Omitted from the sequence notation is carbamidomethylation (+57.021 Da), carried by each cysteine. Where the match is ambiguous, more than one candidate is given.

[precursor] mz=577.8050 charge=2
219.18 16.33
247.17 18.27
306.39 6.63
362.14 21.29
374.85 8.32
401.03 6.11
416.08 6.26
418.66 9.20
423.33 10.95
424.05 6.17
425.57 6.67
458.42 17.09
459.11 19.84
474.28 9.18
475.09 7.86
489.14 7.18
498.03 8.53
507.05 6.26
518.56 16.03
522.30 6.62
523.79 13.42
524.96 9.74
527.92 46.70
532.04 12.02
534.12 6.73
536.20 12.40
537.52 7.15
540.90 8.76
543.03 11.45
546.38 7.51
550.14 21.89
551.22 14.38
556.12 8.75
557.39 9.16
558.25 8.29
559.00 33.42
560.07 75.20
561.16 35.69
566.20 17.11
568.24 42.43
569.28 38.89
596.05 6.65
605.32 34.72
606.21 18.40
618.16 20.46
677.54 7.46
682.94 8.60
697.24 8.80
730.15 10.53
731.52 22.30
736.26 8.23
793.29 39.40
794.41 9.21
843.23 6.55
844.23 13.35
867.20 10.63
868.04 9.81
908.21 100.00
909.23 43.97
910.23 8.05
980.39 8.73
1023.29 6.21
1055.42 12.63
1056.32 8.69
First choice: VFDGMFGLLR
Conf.: secure
Other contenders: nothing close
PTMs: none | Calculated monoisotopic mass: 1153.5954 Da | Error: +0.0 ppm | Share of listed intensity explained: 39% | Bond coverage: 7 of 9 | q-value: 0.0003 | Residues whose order the peaks leave open: G4-M5, G7-L8
Peaks accounted for:
| m/z | ion |
|---|---|
| 219.18 | a2 |
| 247.17 | b2 |
| 362.14 | b3 |
| 458.42 | y4 |
| 522.30 | a5 |
| 532.04 | b5-H2O |
| 550.14 | b5 |
| 605.32 | y5 |
| 606.21 | y5 iso1 |
| 697.24 | b6 |
| 736.26 | y6 or b7-H2O |
| 793.29 | y7 |
| 794.41 | y7 iso1 |
| 867.20 | b8 |
| 908.21 | y8 |
| 909.23 | y8 iso1 |
| 980.39 | b9 |
| 1055.42 | y9 |
| 1056.32 | y9 iso1 |

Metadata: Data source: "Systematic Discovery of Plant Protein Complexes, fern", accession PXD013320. Source species: Ceratopteris richardii. Sample conditions: run type: fraction series; material: frond extract; extract: native extract, size exclusion chromatography. Enzyme: trypsin. Which instrument? Orbitrap Fusion. Fragment masses are of low resolution, good to about 0.5 m/z.